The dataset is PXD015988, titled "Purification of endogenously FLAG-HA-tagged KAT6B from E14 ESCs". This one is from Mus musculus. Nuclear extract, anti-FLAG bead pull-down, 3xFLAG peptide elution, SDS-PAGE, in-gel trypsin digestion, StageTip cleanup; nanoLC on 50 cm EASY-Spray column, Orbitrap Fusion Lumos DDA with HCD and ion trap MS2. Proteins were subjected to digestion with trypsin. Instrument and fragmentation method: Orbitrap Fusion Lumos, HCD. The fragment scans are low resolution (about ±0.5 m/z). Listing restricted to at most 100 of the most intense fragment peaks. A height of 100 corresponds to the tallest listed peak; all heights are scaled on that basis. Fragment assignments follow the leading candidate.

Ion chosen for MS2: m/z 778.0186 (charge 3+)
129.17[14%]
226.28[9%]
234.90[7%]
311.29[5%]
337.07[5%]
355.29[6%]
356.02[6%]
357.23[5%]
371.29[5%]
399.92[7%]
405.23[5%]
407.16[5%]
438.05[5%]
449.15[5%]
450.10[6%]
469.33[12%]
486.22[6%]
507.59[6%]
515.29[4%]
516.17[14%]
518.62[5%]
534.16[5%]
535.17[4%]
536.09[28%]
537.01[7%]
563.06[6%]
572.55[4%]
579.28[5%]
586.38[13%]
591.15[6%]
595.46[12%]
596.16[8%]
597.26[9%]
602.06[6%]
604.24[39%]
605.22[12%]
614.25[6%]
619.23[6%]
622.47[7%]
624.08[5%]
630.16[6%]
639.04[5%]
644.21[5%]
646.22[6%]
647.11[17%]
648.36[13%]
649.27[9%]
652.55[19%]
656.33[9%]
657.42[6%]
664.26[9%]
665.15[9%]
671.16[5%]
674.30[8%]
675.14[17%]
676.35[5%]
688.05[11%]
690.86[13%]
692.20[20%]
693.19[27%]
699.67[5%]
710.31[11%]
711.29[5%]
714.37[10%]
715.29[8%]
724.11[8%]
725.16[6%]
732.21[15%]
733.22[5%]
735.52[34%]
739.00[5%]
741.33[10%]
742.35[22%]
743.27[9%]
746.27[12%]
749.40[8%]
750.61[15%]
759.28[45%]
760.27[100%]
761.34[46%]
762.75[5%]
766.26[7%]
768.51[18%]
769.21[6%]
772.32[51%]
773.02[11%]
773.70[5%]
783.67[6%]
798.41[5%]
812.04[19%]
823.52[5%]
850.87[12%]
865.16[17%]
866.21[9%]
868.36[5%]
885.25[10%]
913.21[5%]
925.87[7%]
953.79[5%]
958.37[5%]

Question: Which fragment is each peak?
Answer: 604.24: y5, 741.33: y6 +H, 798.41: y7 +G, 885.25: y8 +S, 595.46: y11++ +C(+57.02)GS, 768.51: y14++ +C(+57.02)AD, 812.04: y15++ +S, 735.52: y20+++, 226.28: b2 +KP, 355.29: b3 +E, 597.26: b5 +EL, 710.31: b6 +L, 865.16: b16++, 129.17: y1-H2O, 586.38: y5-H2O or y11-H2O++, 772.32: precursor-H2O+++, 605.22: y5 isotope, 711.29: b6 isotope

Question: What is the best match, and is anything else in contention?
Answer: KPEELLSC(+57.02)ADC(+57.02)GSSGHPSC(+57.02)LK
Estimated confidence: very high
Next best: none close

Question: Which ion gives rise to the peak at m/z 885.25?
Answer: That peak, m/z 885.25, is y8: the last 8 residues (SGHPSCLK), charge 1+.